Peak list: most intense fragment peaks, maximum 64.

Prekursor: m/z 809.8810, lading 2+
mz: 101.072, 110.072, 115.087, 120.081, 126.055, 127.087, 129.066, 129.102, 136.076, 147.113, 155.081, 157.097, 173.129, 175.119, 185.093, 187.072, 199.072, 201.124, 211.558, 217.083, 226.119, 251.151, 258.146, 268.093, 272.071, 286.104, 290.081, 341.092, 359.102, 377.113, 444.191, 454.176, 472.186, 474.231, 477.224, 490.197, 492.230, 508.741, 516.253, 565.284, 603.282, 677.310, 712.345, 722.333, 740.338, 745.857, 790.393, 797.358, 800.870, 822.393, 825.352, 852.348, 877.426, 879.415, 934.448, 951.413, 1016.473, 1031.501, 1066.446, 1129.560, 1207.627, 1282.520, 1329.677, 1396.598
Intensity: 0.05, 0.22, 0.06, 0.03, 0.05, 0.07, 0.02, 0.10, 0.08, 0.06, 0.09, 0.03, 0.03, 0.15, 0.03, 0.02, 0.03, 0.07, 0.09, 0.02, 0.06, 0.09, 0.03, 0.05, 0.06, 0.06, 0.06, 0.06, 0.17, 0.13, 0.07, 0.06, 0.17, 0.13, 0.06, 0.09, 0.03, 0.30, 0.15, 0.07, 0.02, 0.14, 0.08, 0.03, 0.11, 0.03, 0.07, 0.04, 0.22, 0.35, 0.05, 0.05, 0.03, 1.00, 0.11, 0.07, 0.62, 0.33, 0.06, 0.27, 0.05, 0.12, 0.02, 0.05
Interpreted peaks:
y1 +R	175.119
y4 +AAC[Carbamidomethyl]	477.224
y7 +PTF	822.393
y8 +G	879.415
y9 +H	1016.473
y9++	508.741
y10 +L	1129.560
y10++	565.284
y12 +SI	1329.677
b2 +Q[Deamidated]C[Carbamidomethyl]	290.081
b3 +S	377.113
b4 +I	490.197
b5 +L	603.282
b6 +H	740.338
b7 +G	797.358
b2-H2O	272.071
b3-H2O	359.102
b4-H2O	472.186
b6-H2O	722.333
a6	712.345
p-H2O++	800.870
int GP-CO	127.087
int GP	155.081
int SI-CO	173.129
int SI	201.124
int LH	251.151
imm. H	110.072
imm. F	120.081
Proposed sequence: Q[Deamidated]C[Carbamidomethyl]SILHGPTFAAC[Carbamidomethyl]R [0.99]
Modified residues: deamidation on Q1, carbamidomethylation on C2 and carbamidomethylation on C13
Elemental formula: C68H107N21O21S2
Calculated monoisotopic mass: 1617.7392 Da
Error: +5.1 ppm
Backbone bonds with an ion: 8 of 13
From protein: Mucin-5B (MUC5B, Q9HC84)
Residues: 1084-1097
Protein's organism: Homo sapiens

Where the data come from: The sample analysed here came from Homo sapiens. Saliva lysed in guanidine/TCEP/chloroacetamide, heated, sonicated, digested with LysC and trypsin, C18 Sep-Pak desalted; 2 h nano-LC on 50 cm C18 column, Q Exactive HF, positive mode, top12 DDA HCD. Experimental condition: material: stimulated saliva; extract: LysC and trypsin digest; method: nano-LC C18 reversed phase, Q Exactive HF, top12 DDA HCD. Cleavage enzyme: trypsin. Ions fragmented via HCD.